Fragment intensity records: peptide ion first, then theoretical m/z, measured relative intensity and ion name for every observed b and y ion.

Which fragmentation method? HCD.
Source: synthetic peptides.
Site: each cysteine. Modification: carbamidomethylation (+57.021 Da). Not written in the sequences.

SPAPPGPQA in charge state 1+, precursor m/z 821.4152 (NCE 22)
732.367 (500) (b8+)
637.330 (2000) (y7+)
566.293 (10000) (y6+)
507.256 (600) (b6+)
469.241 (700) (y5+)
353.182 (300) (b4+)
315.166 (200) (y3+)

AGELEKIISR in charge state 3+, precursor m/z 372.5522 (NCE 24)
858.541 (200) (y7+)
745.457 (800) (y6+)
741.414 (200) (b7+)
616.414 (1300) (y5+)
522.806 (10000) (y9++)
500.235 (100) (b5+)
494.295 (2000) (y8++)
488.319 (1600) (y4+)
429.774 (2200) (y7++)
375.235 (2200) (y3+)
308.711 (400) (y5++)
262.151 (1000) (y2+)
258.108 (400) (b3+)
175.119 (300) (y1+)
129.066 (900) (b2+)

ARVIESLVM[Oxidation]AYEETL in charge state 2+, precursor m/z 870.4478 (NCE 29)
1507.746 (3201) (b13+)
1378.703 (4399) (b12+)
1249.661 (7100) (b11+)
1086.598 (9302) (b10+)
1015.560 (6499) (b9+)
872.371 (500) (y7+)
868.525 (10000) (b8+)
804.901 (1000) (b14++)
769.457 (4099) (b7+)
754.377 (400) (b13++)
725.335 (300) (y6+)
689.855 (1400) (b12++)
656.373 (1200) (b6+)
654.298 (600) (y5+)
625.334 (1100) (b11++)
569.341 (3000) (b5+)
543.802 (5601) (b10++)
508.284 (9800) (b9++)
491.235 (700) (y4+)
440.298 (1801) (b4+)
434.766 (1899) (b8++)
385.232 (300) (b7++)
362.192 (1200) (y3+)
327.214 (300) (b3+)
233.150 (7598) (y2+)
228.146 (400) (b2+)
132.102 (2100) (y1+)

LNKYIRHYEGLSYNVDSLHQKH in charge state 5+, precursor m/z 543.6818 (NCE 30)
1077.544 (230) (y9+)
963.501 (575) (y8+)
925.537 (345) (b7+)
876.447 (1265) (b14++)
864.432 (2184) (y7+)
819.425 (690) (b13++)
749.405 (1379) (y6+)
737.894 (5747) (b12++)
720.865 (460) (y12++)
694.378 (4712) (b11++)
664.323 (2413) (y11++)
662.373 (690) (y5+)
637.836 (10000) (b10++)
620.807 (2299) (y10++)
609.325 (1494) (b9++)
549.289 (1840) (y4+)
539.275 (7012) (y9++)
519.293 (804) (b4+)
492.265 (1265) (b12+++)
482.254 (3447) (y8++)
463.272 (575) (b7++)
432.720 (4023) (y7++)
425.560 (1609) (b10+++)
414.207 (345) (y10+++)
412.230 (920) (y3+)
406.552 (690) (b9+++)
375.206 (2069) (y6++)
331.690 (230) (y5++)
284.172 (230) (y2+)
275.148 (575) (y4++)
228.134 (575) (b2+)
156.077 (6206) (y1+)